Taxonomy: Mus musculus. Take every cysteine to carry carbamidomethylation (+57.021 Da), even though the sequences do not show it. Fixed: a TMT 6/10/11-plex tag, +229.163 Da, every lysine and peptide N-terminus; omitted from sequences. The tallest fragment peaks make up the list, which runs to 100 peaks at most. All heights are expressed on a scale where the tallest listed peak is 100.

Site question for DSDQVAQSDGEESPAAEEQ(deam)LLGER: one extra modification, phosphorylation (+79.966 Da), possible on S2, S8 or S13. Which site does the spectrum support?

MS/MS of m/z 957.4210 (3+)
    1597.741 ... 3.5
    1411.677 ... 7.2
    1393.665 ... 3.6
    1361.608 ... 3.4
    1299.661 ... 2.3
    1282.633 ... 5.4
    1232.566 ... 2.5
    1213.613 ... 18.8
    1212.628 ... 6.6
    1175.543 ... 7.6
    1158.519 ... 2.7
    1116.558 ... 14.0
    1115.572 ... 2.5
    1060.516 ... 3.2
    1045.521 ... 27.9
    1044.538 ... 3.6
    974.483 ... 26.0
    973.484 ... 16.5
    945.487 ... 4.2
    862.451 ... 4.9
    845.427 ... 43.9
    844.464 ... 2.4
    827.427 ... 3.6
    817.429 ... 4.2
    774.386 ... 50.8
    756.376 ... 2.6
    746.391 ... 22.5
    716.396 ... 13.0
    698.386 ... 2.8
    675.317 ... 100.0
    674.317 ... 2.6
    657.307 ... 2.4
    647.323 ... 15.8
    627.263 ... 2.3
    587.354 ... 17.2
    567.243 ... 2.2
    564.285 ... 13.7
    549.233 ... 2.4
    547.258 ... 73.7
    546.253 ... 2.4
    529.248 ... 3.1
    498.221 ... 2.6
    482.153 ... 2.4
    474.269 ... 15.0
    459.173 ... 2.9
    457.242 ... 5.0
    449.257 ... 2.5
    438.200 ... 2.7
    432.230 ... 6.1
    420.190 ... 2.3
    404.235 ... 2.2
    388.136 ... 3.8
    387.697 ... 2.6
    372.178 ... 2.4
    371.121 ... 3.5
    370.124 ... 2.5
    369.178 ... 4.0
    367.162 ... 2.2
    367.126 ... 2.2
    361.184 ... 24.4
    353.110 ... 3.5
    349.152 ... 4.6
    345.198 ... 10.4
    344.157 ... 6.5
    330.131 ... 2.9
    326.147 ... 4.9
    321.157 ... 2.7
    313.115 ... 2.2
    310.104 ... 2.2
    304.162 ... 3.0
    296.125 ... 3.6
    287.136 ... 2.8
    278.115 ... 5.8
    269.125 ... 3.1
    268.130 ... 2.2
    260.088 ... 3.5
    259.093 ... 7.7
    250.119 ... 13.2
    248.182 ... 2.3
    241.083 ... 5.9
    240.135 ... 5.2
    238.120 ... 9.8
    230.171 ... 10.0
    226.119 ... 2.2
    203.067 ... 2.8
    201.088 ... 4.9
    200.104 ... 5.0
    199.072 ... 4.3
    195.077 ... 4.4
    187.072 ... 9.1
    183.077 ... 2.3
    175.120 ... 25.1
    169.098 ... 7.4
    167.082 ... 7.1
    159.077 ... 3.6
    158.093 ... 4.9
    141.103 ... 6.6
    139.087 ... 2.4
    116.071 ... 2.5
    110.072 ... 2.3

It sits on S13: DSDQVAQSDGEES(ph)PAAEEQ(deam)LLGER. Agreement with b8 at 1060.516, b9 at 1175.543 and b11 at 1361.608 is found for S13 but not for S8. b3 at 547.258, b4 at 675.317 and b5 at 774.386 can be matched with the modification on S13, but not with it on S2.

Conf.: 0.99
Peak annotations: internal-PA-CO at 141.103, y1-NH3 at 158.093, internal-GE-CO at 159.077, internal-PA at 169.098, y1 at 175.120, internal-AE-H2O at 183.077, internal-GE at 187.072, internal-AQ at 200.104, internal-AE at 201.088, internal-SD at 203.067, tag ion at 230.171, internal-PAA at 240.135, internal-EE-H2O at 241.083, internal-EE at 259.093, internal-SDG at 260.088, y2-NH3 at 287.136, y2 at 304.162, internal-AEE at 330.131, y3-NH3 at 344.157, b1 at 345.198, y3 at 361.184, internal-PAAE at 369.178, internal-EEQ(deam)-H2O at 370.124, internal-EQ(deam)L at 372.178, internal-EEQ(deam) at 388.136, a2 at 404.235, b2 at 432.230, y4-NH3 at 457.242, internal-AEEQ(deam) at 459.173, y4 at 474.269, internal-PAAEE at 498.221, b3-H2O at 529.248, b3 at 547.258, y5 at 587.354, internal-PAAEEQ(deam) at 627.263, a4 at 647.323, b4-H2O at 657.307, b4 at 675.317, y6-H2O at 698.386, y6 at 716.396, a5 at 746.391, b5-H2O at 756.376, b5 at 774.386, a6 at 817.429, b6 at 845.427, a7 at 945.487, b7 at 973.484, y8 at 974.483, y9 at 1045.521, b8 at 1060.516, y10 at 1116.558, b9-NH3 at 1158.519, b9 at 1175.543, y11 at 1213.613, b10 at 1232.566, y12-H3PO4 at 1282.633, b11 at 1361.608, y13-H3PO4 at 1411.677, y15-H3PO4 at 1597.741